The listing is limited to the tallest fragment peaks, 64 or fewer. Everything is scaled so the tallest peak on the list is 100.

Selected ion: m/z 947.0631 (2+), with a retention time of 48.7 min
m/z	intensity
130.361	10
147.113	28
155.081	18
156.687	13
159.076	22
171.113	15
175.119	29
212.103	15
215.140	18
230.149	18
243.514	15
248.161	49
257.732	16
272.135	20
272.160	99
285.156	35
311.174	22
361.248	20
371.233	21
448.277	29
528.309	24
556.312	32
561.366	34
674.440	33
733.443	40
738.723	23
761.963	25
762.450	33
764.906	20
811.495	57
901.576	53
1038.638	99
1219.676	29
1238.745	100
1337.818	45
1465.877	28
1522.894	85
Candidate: TGLVGGAVSIHGGIILSITK [0.99]
Calculated mass: 1892.1095 Da | Bond coverage: 14 of 19 | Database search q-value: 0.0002 | Source protein: Glycolate oxidase, subunit GlcD (ANACAC_01345, B0MCQ3) | Position in protein: 81-100 | Precursor neutral mass: 1892.112 Da | Residues whose order the peaks leave open: T1-G2, G6-A7, S9-I10, G12-I14
Fragment annotation: y1 at 147.113 | b2 at 159.076 | internal-GL at 171.113 | internal-IT at 215.140 | y2-H2O at 230.149 | y2 at 248.161 | b3 at 272.160 | internal-VGGA at 285.156 | y3 at 361.248 | b4 at 371.233 | y4 at 448.277 | b7 at 556.312 | y5 at 561.366 | y6 at 674.440 | y15²⁺ at 733.443 | y16²⁺ at 761.963 | y17²⁺ at 811.495 | y9 at 901.576 | y10 at 1038.638 | b14 at 1219.676 | y12 at 1238.745 | y13 at 1337.818 | y15 at 1465.877 | y16 at 1522.894

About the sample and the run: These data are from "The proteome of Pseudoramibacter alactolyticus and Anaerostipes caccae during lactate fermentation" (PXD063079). Organisms in this study: Anaerostipes caccae and Pseudoramibacter alactolyticus. Conditions of this sample: material: cells; time: mid-exponential phase. The digest was prepared with trypsin. Instrument: Q Exactive, HCD.